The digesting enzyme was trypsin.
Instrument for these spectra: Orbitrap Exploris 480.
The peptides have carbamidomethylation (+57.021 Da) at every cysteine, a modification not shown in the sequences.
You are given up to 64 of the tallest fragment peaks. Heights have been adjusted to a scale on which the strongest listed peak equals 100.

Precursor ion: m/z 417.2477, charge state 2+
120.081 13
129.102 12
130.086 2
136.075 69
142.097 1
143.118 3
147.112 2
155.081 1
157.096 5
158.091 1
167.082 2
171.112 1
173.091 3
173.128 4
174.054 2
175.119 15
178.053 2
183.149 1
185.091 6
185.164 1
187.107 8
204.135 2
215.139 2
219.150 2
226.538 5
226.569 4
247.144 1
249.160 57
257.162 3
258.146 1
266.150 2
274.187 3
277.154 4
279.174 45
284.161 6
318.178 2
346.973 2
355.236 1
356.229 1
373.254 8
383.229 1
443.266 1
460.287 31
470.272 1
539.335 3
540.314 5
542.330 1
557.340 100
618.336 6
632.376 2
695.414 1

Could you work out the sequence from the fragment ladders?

The precursor ion (m/z 417.2477, charge 2+) has a neutral mass of 832.481 Da.

Series: y; read from: C-terminus; start: water plus a proton (19.018):
y1 175.119: +156.101 = R
y2 274.187: +99.068 = V
y3 373.254: +99.067 = V
y4 460.287: +87.033 = S
y5 557.340: +97.053 = P
How far from the last y ion to MH+? 276.15 = a gap (could be L/I + Y, in either order)

These steps get as far as <276.15>PSVVR, leaving the gaps open.

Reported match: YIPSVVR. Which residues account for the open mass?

276.15 = YI (calculated 276.147)
The peptide's calculated mass is 832.481 Da.

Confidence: high
Peaks accounted for: 557.340 [y5] | 136.075 [imm(Y)] | 249.160 [a2] | 279.174 [y5^2] | 460.287 [y4] | 175.119 [y1] | 187.107 [internal SV] | 373.254 [y3] | 284.161 [internal PSV] | 185.091 [internal PS] | 157.096 [internal PS-CO] | 540.314 [y5-NH3] | 277.154 [b2] | 539.335 [y5-H2O] | 257.162 [y2-NH3] | 274.187 [y2] | 266.150 [internal PSV-H2O] | 167.082 [internal PS-H2O] | 383.229 [internal PSVV] | 158.091 [y1-NH3] | 356.229 [y3-NH3]